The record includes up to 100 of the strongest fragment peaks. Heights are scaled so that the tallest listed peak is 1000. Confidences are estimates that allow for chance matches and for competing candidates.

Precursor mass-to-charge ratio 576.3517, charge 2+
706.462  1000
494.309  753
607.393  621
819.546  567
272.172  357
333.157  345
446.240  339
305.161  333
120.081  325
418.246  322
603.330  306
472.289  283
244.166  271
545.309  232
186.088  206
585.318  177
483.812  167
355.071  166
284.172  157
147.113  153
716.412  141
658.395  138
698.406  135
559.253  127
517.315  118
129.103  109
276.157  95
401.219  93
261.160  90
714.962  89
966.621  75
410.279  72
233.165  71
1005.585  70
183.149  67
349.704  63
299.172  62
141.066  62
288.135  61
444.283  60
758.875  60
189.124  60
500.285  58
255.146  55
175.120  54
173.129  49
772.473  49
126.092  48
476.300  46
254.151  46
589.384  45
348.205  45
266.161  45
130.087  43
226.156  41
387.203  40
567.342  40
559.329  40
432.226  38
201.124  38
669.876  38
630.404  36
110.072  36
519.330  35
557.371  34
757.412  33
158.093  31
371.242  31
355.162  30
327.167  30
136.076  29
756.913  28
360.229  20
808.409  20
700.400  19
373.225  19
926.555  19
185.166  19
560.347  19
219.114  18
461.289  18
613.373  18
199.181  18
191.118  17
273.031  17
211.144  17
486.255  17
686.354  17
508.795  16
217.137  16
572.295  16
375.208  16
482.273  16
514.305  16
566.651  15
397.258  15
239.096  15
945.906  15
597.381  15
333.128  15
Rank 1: GGAFLVLPLHK
Chance of being right: 99%
Molecular formula: C56H90N14O12; Calculated mass: 1150.6863 Da; Precursor mass error: +2.2 ppm; Precursor neutral mass: 1150.689 Da
Marked peaks: {"110.072": "H immonium", "120.081": "F immonium", "129.103": "y1-H2O", "130.087": "y1-NH3", "147.113": "y1", "158.093": "a3", "183.149": "int LP-CO", "186.088": "b3", "191.118": "int AF-CO", "211.144": "int LP", "219.114": "int AF", "233.165": "int FL-CO", "261.160": "int FL", "266.161": "y2-H2O", "284.172": "y2", "305.161": "a4", "333.157": "b4", "348.205": "int PLH", "360.229": "int FLV", "397.258": "y3", "410.279": "y7(2+)", "418.246": "a5", "446.240": "b5", "461.289": "int LPLH", "476.300": "y4-H2O", "483.812": "y8(2+)", "494.309": "y4", "517.315": "a6", "519.330": "y9(2+)", "545.309": "b6", "567.342": "prec-H2O(2+)", "607.393": "y5", "658.395": "b7", "706.462": "y6", "819.546": "y7", "966.621": "y8", "1005.585": "b10"}

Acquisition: The sample derives from Homo sapiens. Fragmentation | HCD.